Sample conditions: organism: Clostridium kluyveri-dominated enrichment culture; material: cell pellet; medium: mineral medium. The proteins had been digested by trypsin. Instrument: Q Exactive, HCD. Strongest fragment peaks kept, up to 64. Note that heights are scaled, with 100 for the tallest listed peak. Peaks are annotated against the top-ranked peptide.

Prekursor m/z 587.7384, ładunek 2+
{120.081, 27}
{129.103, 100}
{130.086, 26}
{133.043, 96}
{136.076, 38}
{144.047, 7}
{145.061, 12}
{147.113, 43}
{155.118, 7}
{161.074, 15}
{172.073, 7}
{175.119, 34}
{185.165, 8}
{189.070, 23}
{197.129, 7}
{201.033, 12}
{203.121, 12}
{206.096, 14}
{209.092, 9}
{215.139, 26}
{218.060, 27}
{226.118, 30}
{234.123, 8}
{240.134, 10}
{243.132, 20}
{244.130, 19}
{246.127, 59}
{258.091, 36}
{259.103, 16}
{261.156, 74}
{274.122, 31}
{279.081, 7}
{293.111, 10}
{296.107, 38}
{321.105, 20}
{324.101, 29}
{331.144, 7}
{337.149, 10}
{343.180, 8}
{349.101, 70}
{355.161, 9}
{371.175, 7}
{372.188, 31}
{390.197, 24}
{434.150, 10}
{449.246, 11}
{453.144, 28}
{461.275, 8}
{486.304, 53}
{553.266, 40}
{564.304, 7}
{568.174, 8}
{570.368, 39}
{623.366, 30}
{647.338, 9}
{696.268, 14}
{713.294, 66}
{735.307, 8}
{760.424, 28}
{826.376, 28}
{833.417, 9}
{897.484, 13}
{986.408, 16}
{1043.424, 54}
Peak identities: 147.113 is y1; 261.156 is y2; 390.197 is y3; 553.266 is y4; 713.294 is y5; 826.376 is y6; 986.408 is y7; 1043.424 is y8; 189.070 is b2; 349.101 is b3; 129.103 is y1-H2O; 130.086 is y1-NH3; 244.130 is y2-NH3; 372.188 is y3-H2O; 696.268 is y5-NH3; 161.074 is a2; 321.105 is a3; 331.144 is int(GC[Carbamidomethyl]I); 434.150 is int(C[Carbamidomethyl]IC[Carbamidomethyl]); 453.144 is int(C[Carbamidomethyl]YE); 133.043 is immonium C(cam); 136.076 is immonium Y
Candidates, best first: {"MGC[Carbamidomethyl]IC[Carbamidomethyl]YENK": "99%"}
Mods: carbamidomethylation on C3 and carbamidomethylation on C5; Formula: C47H75N13O16S3; Matched intensity: 53%